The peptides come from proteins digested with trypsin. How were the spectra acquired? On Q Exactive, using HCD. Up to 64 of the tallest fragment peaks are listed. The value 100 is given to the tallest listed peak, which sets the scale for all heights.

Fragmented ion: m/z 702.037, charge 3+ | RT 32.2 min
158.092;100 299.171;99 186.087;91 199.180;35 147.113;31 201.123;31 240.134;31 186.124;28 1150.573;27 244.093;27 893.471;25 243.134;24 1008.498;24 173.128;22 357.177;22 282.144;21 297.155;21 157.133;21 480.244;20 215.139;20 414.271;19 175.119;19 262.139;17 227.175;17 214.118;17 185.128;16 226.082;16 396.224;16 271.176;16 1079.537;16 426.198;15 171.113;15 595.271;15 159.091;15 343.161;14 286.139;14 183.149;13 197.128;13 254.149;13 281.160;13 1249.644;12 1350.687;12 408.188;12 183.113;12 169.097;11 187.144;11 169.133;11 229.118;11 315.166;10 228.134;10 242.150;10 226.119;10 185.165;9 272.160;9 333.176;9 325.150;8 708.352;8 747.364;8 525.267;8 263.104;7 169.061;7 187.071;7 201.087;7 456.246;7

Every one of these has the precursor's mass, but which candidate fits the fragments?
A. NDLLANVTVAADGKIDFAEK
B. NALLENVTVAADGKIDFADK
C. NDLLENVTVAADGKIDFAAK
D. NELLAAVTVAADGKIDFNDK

Option: B; peptide: NALLENVTVAADGKIDFADK. How many b and y ions does each candidate match? 3 for A, 14 for B, 3 for C and 4 for D.

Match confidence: 99%
Identified fragments:
147.113 → y1
157.133 → int(AL-CO)
158.092 → a2
169.061 → b2-NH3
171.113 → int(VA)
173.128 → int(VT-CO)
183.113 → int(VT-H2O)
185.128 → int(AL)
186.087 → b2
186.124 → int(GK)
187.071 → int(AD)
199.180 → int(LL-CO)
201.123 → int(VT)
214.118 → int(NV)
215.139 → int(LE-CO)
226.082 → int(EN-H2O)
227.175 → int(LL)
229.118 → int(ID)
242.150 → int(VAA)
243.134 → int(LE)
244.093 → int(EN)
254.149 → int(TVA-H2O)
262.139 → y2
263.104 → int(DF)
271.176 → a3
272.160 → int(TVA)
281.160 → b3-H2O
282.144 → b3-NH3
299.171 → b3
315.166 → y3-H2O
325.150 → int(ENV-H2O)
333.176 → y3
343.161 → int(ENV)
357.177 → int(LEN)
456.246 → int(LENV)
480.244 → y4
595.271 → y5
708.352 → y6
893.471 → y8
1008.498 → y9
1079.537 → y10
1150.573 → y11
1249.644 → y12
1350.687 → y13